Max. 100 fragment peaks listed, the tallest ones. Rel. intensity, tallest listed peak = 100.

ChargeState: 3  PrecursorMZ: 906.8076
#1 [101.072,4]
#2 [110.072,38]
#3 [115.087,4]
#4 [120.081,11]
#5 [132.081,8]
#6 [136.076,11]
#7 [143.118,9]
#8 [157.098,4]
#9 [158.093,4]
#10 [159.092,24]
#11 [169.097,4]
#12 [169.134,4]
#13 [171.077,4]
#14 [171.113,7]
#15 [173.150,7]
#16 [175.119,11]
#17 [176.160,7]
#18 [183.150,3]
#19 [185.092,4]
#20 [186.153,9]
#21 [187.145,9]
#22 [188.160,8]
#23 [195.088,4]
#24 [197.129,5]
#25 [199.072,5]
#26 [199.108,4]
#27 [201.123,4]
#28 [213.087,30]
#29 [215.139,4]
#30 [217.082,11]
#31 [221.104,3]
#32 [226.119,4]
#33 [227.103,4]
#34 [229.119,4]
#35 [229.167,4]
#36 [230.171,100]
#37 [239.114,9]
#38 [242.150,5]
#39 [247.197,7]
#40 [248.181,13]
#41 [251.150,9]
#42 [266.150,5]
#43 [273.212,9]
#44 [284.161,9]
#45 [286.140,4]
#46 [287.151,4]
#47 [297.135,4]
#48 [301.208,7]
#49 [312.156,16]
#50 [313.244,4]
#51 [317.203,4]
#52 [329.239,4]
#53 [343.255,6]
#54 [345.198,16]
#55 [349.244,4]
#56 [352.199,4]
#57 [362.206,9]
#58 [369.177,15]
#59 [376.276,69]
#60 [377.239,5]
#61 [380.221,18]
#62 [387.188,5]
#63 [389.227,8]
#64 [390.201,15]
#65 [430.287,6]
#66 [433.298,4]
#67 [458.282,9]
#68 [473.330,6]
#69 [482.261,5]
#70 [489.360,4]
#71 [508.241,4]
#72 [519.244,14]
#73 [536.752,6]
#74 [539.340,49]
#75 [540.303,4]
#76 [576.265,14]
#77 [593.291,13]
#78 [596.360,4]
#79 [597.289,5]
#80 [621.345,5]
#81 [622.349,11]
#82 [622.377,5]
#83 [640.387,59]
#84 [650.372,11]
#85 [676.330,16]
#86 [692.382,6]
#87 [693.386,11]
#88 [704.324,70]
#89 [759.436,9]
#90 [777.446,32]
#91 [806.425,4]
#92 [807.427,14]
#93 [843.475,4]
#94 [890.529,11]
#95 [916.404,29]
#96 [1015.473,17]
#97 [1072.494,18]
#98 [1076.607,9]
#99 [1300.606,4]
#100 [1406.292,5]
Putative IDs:
1. (+229.16)-C(+57.02)EGQPDVGIDTLQWIHTYK(+229.16) (99%)
Chemical formula: C116[13C]8H190N28[15N]2O36S | Matched intensity: 73% | Cleavages seen: 14 of 18 | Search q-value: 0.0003 | Residues whose order the peaks leave open: P5-D6, I9-D10, T11-Q13
Ions assigned:
m/z 376.276: y1
m/z 539.340: y2
m/z 640.387: y3
m/z 777.446: y4
m/z 389.227: y4^2
m/z 890.529: y5
m/z 1076.607: y6
m/z 390.201: b1
m/z 519.244: b2
m/z 576.265: b3
m/z 704.324: b4
m/z 916.404: b6
m/z 1015.473: b7
m/z 1072.494: b8
m/z 1300.606: b10
m/z 622.377: y3-H2O
m/z 759.436: y4-H2O
m/z 380.221: y4-H2O^2
m/z 650.372: y8-H2O^2
m/z 362.206: a1
m/z 676.330: a4
m/z 143.118: internal GI-CO
m/z 157.098: internal VG
m/z 171.113: internal GI
m/z 185.092: internal PD-CO
m/z 187.145: internal TL-CO
m/z 197.129: internal TL-H2O
m/z 199.072: internal DT-H2O
m/z 201.123: internal ID-CO
m/z 213.087: internal PD
m/z 215.139: internal TL
m/z 217.082: internal DT
m/z 221.104: internal HT-H2O
m/z 226.119: internal QP
m/z 229.119: internal ID
m/z 239.114: internal HT
m/z 242.150: internal LQ
m/z 251.150: internal IH
m/z 286.140: internal GID
m/z 312.156: internal PDV
m/z 352.199: internal IHT
m/z 369.177: internal PDVG
m/z 387.188: internal GIDT
m/z 482.261: internal PDVGI
m/z 597.289: internal PDVGID
m/z 101.072: imm(Q)
m/z 110.072: imm(H)
m/z 136.076: imm(Y)
m/z 159.092: imm(W)
m/z 230.171: intact tag

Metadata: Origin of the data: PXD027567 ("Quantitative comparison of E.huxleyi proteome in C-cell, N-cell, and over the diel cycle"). Organism of origin: Emiliania huxleyi. Protease used: trypsin. Mass spectrometer Q Exactive HF, fragmentation HCD.